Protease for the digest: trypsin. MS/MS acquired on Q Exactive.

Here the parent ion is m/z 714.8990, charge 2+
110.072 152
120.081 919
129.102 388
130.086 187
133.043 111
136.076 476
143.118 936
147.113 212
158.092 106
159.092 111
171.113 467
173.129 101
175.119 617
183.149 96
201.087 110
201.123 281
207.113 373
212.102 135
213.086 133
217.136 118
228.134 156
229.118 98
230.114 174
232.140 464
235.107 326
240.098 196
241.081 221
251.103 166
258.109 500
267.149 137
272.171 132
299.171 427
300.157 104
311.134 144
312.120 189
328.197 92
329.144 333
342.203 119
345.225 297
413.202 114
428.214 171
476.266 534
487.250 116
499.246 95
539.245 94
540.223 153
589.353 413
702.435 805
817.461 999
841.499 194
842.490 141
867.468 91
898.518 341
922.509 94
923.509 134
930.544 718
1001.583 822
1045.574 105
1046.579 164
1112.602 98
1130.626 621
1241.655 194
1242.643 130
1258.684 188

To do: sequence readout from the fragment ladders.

The precursor at m/z 714.8990 with charge 2+ has a neutral mass of 1427.783 Da.

The y series goes from the C-terminus, and its starting value is water plus a proton (19.018):
y1 175.119: +156.101 = R
y2 232.140: +57.021 = G
y3 345.225: +113.085 = L/I
y4 476.266: +131.041 = M
y5 589.353: +113.087 = L/I
y6 702.435: +113.082 = L/I
y7 817.461: +115.026 = D
y8 930.544: +113.083 = L/I
y9 1001.583: +71.039 = A
y10 1130.626: +129.043 = E
y11 1258.684: +128.058 = Q
Difference between MH+ and the last y ion: 170.11 = a mass that would fit A + V, or G + L/I

b fragments, read from the N-terminus, starting with one proton (1.007):
b2 171.113: +170.106 = a mass that would fit A + V, or G + L/I
b3 299.171: +128.058 = Q
b4 428.214: +129.043 = E

That gives [gap 170.106]QEALDLLMLGR; these steps do not settle the rest. Read L as L or I.

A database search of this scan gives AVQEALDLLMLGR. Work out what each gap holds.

AV accounts for the 170.106 gap (calc. 170.106).
Whole peptide: calculated 1427.781 Da, measured 1427.783.

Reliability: very strong
Labelled peaks:
143.12	a2
158.09	y1-NH3
171.11	b2
175.12	y1
201.09	internal-EA
201.12	internal-LD-CO
228.13	internal-VQ
229.12	internal-LD
230.11	internal-QE-CO
232.14	y2
240.10	internal-QE-H2O
258.11	internal-QE
299.17	b3
300.16	internal-ALD
311.13	internal-QEA-H2O
328.20	y3-NH3
329.14	internal-QEA
342.20	internal-LDL
345.23	y3
428.21	b4
476.27	y4
589.35	y5
702.44	y6
817.46	y7
930.54	y8
1001.58	y9
1130.63	y10
1241.66	y11-NH3
1258.68	y11